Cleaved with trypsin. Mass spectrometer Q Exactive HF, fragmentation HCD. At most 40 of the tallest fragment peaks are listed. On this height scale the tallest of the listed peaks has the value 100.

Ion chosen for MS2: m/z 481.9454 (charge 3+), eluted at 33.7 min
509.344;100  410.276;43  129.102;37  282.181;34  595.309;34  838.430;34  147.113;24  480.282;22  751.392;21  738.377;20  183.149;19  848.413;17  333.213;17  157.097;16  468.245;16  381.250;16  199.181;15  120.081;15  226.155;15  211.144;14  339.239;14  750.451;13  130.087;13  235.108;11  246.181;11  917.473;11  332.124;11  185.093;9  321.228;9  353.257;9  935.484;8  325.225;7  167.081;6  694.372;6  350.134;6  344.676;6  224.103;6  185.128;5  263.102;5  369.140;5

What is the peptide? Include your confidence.
1. KPIAVPSGVDFSVK, confident

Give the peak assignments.
147.11 -> y1 | 246.18 -> y2 | 333.21 -> y3 | 480.28 -> y4 | 595.31 -> y5 | 694.37 -> y6 | 751.39 -> y7 | 838.43 -> y8 | 935.48 -> y9 | 468.25 -> y9^2 | 226.16 -> b2 | 339.24 -> b3 | 410.28 -> b4 | 509.34 -> b5 | 750.45 -> b8 | 129.10 -> y1-18 | 130.09 -> y1-17 | 917.47 -> y9-18 | 321.23 -> b3-18 | 157.10 -> int GV | 167.08 -> int PS-18 | 183.15 -> int PI-28 | 185.09 -> int PS | 185.13 -> int IA | 211.14 -> int PI | 235.11 -> int FS | 263.10 -> int DF | 282.18 -> int PIA | 332.12 -> int DFS-18 | 350.13 -> int DFS | 381.25 -> int PIAV | 120.08 -> Imm-F

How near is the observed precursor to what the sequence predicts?
The error is +0.7 ppm, given a calculated m/z of 481.9450.